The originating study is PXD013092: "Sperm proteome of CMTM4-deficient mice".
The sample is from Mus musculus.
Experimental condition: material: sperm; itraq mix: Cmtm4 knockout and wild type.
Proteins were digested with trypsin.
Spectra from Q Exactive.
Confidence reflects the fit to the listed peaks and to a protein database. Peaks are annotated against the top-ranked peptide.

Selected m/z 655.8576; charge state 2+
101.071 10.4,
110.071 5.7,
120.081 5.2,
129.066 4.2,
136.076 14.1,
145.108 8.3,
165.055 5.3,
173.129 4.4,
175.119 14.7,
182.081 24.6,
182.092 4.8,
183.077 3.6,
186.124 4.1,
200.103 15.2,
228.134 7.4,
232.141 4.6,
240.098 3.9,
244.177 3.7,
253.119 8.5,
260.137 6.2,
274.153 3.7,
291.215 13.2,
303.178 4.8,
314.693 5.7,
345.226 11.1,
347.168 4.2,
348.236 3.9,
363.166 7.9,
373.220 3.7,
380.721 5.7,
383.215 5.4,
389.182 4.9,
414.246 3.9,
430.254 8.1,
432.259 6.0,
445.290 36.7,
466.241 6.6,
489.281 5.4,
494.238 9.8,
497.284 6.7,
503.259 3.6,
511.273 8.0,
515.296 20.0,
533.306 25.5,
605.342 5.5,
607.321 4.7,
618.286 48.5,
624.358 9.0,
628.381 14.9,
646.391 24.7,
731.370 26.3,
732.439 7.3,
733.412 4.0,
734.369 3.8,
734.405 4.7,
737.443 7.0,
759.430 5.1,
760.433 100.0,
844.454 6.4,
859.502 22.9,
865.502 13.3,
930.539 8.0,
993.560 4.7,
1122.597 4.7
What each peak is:
y1 +Y: 182.081
y2 +A: 253.119
b1 +[iTRAQ4plex]-V: 244.177
b3 +ST: 432.259
b4 +T: 533.306
b5 +L: 646.391
b6 +N: 760.433
b7 +V: 859.502
b8 +A: 930.539
y3-H2O: 363.166
b3-H2O: 414.246
b4-H2O: 515.296
b5-H2O: 628.381
a6: 732.439
Q immonium: 101.071
Y immonium: 136.076
whole tag: 145.108
What it could be: {"[iTRAQ4plex]-VSTTLNVAQAY": 0.98}
Modified residues: an iTRAQ 4-plex tag on the N-terminus
Molecular formula: C55[13C]3H95N14[15N]O19
Calculated mass: 1309.7000 Da
Error: +0.5 ppm
Explained intensity: 44%
Taxon: Mus musculus
Observed mass: 1309.701 Da
Termini: one end was not made by the enzyme